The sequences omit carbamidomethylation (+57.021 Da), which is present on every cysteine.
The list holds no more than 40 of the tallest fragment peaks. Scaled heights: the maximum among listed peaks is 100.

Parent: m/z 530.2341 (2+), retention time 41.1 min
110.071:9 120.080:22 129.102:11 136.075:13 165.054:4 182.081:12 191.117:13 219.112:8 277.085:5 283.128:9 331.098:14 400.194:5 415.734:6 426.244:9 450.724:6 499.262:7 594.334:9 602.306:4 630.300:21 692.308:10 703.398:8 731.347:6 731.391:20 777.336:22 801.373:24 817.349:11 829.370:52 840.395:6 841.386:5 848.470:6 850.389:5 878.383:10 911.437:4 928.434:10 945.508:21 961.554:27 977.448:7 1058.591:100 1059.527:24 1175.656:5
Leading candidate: DQRVMM(+15.99)TY
Est. probability: 98%
Other possibilities: none found
Mods: oxidation on M6 | Cleavages seen: 5 of 7 | Protein match: Period circadian protein homolog 1 (PER1, O15534) | Protein positions: 1138-1145
Peak assignments: {"182.08": "y1 +Y", "283.13": "y2 +T", "400.19": "b3 +DQR", "499.26": "b4 +V", "630.30": "b5 +M", "777.34": "b6 +M(+15.99)", "878.38": "b7 +T", "602.31": "a5", "850.39": "a7", "136.08": "immonium Y"}

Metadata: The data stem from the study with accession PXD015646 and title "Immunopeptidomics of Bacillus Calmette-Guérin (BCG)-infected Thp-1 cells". Conditions of this sample: organism: Homo sapiens infected with Mycobacterium bovis BCG; strain: THP-1; material: macrophage-like cells (PMA-differentiated); treatment: infection with BCG-GFP; extract: HLA class I-bound peptides (W6/32 immunoprecipitation); fraction: pooled odd HPLC fractions. Protease digestion: not performed. The mass spectrometer was Orbitrap Fusion Lumos.